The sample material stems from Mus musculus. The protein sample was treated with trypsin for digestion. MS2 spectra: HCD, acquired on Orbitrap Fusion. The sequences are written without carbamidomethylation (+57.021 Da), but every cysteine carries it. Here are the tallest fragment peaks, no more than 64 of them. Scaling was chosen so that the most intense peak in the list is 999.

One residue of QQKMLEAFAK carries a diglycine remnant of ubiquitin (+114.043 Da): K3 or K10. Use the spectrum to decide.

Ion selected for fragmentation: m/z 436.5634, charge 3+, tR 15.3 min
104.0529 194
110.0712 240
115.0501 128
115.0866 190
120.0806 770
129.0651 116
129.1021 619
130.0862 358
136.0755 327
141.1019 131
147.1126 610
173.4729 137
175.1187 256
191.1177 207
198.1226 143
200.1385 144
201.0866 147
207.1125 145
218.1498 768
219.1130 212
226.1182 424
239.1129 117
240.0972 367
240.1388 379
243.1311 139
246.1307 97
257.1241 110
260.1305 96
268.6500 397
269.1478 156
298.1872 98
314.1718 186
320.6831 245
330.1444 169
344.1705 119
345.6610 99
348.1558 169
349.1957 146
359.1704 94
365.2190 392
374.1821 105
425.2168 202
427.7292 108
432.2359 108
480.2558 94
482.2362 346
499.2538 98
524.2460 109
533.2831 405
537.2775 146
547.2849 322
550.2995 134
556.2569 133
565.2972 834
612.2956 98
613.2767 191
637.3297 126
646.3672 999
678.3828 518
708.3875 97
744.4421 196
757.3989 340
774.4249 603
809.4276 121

Result: site K3, QQK[GG]MLEAFAK. For y1 at 147.1126, y2 at 218.1498 and y5 at 565.2972, K3 gives a match and placement on K10 gives none.

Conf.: 99%
Annotated peaks:
  565.2972 y5
  120.0806 imm(F)
  218.1498 y2
  129.1021 y1-H2O
  147.1126 y1
  678.3828 y6
  365.2190 y3
  240.0972 b2-NH3
  130.0862 y1-NH3
  482.2362 b3-NH3
  547.2849 y5-H2O
  104.0529 imm(M)
  613.2767 b4-NH3
  314.1718 internal LEA
  330.1444 internal EAF-H2O
  348.1558 internal EAF
  200.1385 y2-H2O
  809.4276 y7
  239.1129 b2-H2O
  257.1241 b2
  612.2956 b4-H2O